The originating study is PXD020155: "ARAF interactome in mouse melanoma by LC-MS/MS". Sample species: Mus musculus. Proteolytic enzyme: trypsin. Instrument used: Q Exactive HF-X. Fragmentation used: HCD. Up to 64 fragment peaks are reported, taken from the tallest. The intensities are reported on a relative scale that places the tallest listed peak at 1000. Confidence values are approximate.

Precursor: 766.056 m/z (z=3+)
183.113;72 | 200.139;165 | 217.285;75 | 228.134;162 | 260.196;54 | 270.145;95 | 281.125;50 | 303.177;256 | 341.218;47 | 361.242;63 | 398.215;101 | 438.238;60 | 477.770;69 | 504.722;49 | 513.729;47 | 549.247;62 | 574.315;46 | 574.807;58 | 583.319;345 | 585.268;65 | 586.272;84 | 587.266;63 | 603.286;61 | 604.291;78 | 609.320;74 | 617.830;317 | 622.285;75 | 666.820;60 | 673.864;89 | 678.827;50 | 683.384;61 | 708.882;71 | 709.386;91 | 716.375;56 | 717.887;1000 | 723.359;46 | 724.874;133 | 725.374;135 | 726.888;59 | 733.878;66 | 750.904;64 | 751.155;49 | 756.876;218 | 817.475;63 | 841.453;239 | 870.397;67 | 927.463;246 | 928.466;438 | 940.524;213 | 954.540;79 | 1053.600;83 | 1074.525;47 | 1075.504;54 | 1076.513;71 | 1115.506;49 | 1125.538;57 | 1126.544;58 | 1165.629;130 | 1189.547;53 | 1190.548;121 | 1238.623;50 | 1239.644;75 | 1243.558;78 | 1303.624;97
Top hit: ALQHMAAM[Oxidation]SSAQIVSATAIHNK 0.80 or ALQHM[Oxidation]AAMSSAQIVSATAIHNK 0.10
The peaks do not settle the modification site.
Protein's organism: Mus musculus
Explained peaks under the best match: 398.215: y3 | 513.729: b10-H2O++ | 549.247: b11-H2O++ | 622.285: b12++ | 678.827: b13++ | 683.384: y6 | 723.359: b7 | 841.453: y8 | 870.397: b8 | 940.524: y9 | 1053.600: y10 | 1115.506: b11 | 1243.558: b12